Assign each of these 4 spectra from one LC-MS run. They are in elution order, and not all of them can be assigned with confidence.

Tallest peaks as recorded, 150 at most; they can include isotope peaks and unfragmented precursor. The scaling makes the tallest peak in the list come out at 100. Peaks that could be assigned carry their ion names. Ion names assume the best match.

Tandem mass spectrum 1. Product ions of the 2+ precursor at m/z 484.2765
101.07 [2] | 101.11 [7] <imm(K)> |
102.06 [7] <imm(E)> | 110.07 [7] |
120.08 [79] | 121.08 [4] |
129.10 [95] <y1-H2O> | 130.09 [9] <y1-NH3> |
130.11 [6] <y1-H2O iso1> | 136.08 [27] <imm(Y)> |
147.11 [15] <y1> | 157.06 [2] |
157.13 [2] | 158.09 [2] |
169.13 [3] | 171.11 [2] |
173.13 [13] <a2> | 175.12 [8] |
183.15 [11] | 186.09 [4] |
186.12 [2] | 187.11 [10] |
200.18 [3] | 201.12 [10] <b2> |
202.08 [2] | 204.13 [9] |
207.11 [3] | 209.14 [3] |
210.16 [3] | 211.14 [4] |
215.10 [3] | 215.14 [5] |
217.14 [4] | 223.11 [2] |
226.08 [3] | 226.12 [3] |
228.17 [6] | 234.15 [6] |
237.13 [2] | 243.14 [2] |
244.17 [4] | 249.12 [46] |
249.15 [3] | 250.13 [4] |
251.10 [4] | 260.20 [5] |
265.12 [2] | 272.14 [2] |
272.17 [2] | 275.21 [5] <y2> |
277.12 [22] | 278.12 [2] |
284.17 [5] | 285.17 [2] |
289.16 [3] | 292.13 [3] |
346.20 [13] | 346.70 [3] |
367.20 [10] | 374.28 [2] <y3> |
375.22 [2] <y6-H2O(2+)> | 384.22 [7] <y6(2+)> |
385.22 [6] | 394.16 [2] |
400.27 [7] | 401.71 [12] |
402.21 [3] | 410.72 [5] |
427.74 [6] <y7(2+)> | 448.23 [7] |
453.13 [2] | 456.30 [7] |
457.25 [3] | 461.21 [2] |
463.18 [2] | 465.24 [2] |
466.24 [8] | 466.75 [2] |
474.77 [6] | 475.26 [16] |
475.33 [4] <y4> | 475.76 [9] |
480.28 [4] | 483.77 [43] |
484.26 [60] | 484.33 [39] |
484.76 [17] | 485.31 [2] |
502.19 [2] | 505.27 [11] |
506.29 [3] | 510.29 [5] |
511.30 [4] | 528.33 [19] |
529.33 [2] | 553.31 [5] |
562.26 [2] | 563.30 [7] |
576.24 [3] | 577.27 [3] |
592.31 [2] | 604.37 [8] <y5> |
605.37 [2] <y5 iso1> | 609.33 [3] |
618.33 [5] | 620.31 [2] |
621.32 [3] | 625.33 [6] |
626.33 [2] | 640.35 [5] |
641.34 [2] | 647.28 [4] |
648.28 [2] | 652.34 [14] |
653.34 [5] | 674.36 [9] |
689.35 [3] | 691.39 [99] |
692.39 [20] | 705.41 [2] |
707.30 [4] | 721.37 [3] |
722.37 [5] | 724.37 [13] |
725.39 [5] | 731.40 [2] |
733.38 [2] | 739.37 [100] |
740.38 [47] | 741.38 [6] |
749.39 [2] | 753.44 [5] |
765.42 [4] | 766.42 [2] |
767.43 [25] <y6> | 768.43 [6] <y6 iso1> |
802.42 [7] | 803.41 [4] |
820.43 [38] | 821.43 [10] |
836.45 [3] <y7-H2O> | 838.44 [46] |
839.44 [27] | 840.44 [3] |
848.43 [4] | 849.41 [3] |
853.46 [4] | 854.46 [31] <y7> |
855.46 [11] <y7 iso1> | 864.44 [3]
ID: LSYETVKK
ID confidence: fairly high
Alternatives: -
Molecular formula: C44H74N10O14; Precursor error: -0.2 ppm; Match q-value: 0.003
Probable co-eluting peptide: FEYQRPK, 2+, precursor 484.25. Ions: 244.17: y2, 277.12: b2, 400.27: y3, 528.33: y4, 691.39: y5, 820.43: y6

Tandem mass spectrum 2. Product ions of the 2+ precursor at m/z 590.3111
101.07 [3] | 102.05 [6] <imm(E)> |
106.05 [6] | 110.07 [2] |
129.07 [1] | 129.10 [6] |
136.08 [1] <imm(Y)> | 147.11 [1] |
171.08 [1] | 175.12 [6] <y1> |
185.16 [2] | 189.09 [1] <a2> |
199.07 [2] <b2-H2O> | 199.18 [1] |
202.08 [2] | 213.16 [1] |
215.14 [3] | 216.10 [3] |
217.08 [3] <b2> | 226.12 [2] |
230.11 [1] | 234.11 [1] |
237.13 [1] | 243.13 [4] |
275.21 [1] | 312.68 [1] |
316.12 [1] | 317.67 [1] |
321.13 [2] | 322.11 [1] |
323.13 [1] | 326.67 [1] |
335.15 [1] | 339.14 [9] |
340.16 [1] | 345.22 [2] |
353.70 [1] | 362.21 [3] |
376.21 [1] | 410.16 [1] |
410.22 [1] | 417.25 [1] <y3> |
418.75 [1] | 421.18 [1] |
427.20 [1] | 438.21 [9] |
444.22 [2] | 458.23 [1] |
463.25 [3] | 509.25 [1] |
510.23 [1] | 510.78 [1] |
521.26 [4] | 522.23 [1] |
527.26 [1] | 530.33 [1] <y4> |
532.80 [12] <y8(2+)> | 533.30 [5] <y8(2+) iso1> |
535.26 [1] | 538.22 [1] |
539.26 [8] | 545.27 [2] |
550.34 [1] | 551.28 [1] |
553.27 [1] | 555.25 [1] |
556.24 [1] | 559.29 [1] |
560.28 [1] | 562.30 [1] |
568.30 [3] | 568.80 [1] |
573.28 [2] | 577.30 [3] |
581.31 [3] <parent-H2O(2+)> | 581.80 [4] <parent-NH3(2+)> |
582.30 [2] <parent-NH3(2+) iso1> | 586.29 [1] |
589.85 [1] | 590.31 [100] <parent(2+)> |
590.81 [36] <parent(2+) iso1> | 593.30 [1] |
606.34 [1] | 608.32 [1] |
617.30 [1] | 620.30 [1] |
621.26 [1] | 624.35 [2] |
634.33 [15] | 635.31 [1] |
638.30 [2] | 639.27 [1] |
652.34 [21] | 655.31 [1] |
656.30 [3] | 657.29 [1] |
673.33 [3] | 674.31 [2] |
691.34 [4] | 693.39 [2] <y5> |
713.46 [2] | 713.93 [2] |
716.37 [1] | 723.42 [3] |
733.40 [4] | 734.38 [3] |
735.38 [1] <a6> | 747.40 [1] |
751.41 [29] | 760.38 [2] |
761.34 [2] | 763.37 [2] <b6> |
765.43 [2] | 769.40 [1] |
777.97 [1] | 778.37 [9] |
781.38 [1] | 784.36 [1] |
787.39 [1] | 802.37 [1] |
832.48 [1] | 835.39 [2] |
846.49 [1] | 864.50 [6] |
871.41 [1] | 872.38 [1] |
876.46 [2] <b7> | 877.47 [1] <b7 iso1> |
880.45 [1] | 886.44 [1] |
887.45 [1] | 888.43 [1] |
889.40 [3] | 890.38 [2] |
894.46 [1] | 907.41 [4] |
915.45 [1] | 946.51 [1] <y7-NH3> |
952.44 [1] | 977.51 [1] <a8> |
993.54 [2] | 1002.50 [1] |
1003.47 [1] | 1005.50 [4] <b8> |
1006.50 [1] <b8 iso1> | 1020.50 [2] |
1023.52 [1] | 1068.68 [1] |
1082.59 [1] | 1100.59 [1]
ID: DTNRYILER
ID confidence: low
Alternatives: -
Probable co-eluting peptide: SNHVTLVLESNNKTQS, 3+, precursor 590.97. Ions: 106.05: y1, 202.08: b2, 234.11: y2, 335.15: y3, 339.14: b3, 438.21: b4, 463.25: y4, 539.26: b5, 577.30: y5, 652.34: b6, 691.34: y6, 751.41: b7, 778.37: y7, 864.50: b8, 907.41: y8, 993.54: b9, 1020.50: y9

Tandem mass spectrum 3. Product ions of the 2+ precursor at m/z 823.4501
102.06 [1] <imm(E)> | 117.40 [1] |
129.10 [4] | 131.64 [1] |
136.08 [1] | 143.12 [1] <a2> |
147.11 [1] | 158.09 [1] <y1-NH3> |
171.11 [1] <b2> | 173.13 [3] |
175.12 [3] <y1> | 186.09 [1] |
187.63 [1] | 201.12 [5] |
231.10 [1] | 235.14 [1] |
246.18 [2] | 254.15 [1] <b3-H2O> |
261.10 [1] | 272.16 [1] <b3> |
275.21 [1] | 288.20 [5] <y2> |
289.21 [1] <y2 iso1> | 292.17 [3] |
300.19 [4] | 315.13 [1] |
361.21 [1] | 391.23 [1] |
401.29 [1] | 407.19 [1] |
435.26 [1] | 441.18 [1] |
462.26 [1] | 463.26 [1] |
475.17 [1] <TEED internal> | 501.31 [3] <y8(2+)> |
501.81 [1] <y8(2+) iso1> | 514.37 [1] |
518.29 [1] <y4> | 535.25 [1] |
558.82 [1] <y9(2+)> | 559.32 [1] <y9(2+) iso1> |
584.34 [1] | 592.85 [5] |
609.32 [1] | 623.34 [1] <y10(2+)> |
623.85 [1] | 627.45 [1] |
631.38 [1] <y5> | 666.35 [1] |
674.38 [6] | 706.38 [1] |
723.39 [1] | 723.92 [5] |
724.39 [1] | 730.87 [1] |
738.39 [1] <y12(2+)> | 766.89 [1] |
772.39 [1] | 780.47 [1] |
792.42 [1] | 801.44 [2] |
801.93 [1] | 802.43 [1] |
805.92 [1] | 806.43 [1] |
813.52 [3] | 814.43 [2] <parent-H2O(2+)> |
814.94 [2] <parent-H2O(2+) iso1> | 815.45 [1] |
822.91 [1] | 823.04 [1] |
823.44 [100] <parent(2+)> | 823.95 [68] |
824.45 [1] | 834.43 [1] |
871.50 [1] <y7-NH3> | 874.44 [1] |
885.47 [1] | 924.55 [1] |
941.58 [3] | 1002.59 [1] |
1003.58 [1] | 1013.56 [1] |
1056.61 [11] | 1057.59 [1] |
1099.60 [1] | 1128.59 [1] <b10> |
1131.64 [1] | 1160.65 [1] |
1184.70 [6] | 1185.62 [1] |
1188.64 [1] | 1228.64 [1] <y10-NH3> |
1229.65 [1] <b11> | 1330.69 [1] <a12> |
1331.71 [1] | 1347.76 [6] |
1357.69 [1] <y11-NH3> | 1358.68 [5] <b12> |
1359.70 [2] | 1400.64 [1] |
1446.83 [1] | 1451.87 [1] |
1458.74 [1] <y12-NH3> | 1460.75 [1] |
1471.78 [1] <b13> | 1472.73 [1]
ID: AVTEEDITRLTEIR
ID confidence: fairly high
Alternatives: -
Molecular formula: C69H120N20O26; Precursor error: +10.6 ppm; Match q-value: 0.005
Probable co-eluting peptide: SIVYKDQGEILLLR, 2+, precursor 823.98. Ions: 201.12: b2, 300.19: b3, 401.29: y3, 463.26: b4, 514.37: y4, 627.45: y5, 706.38: b6, 813.52: y7, 941.58: y8, 1056.61: y9, 1184.70: y10, 1347.76: y11, 1446.83: y12

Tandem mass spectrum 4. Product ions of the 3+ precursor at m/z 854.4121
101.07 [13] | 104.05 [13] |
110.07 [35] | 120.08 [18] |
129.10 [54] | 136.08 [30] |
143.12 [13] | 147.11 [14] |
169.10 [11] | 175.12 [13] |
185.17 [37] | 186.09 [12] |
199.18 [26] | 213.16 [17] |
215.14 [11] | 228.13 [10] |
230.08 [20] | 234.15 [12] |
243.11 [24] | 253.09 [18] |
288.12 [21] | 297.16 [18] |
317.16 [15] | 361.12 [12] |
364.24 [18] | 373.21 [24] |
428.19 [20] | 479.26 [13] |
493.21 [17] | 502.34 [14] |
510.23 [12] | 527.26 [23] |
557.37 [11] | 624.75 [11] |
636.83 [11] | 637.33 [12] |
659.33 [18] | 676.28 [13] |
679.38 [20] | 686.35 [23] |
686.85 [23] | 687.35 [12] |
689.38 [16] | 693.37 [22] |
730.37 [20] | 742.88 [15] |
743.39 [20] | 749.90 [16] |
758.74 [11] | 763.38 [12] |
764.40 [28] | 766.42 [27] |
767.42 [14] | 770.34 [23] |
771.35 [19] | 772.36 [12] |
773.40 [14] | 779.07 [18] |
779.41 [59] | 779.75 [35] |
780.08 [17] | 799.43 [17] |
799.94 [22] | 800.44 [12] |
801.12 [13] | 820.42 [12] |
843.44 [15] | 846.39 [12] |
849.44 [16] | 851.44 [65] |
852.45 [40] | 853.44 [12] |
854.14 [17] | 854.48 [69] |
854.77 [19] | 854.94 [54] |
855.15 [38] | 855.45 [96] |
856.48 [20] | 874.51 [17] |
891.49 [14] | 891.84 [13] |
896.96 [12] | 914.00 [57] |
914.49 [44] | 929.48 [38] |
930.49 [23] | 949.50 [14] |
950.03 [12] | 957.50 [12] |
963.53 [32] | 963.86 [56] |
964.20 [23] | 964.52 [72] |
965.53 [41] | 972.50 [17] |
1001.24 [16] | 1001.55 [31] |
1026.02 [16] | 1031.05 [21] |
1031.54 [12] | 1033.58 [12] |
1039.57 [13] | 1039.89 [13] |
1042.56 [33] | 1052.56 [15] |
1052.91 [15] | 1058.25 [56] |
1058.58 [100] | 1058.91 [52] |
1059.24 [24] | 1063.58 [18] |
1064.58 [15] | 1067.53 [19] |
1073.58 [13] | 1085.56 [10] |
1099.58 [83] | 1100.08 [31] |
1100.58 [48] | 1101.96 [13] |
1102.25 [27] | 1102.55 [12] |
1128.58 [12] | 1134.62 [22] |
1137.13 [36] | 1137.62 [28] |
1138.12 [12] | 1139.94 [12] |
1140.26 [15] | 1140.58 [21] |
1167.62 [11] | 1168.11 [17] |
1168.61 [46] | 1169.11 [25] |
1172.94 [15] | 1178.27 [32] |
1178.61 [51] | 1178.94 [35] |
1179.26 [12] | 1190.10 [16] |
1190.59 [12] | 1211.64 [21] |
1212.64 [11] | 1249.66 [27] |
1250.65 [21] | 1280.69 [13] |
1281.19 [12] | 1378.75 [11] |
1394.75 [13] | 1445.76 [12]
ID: not identified

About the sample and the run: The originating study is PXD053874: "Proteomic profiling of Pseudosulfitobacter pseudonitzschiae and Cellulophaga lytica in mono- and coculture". Species in the dataset: Cellulophaga lytica and Pseudosulfitobacter pseudonitzschiae. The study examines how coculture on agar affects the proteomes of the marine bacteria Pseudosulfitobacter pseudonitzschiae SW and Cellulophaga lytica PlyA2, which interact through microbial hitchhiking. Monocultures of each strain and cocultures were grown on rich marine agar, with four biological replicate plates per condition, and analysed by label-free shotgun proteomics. Experimental condition: material: cells from agar colonies; medium: RMAR agar (1.2% agar). Digest: trypsin. Fragment spectra were generated by HCD and measured on Orbitrap Exploris 480.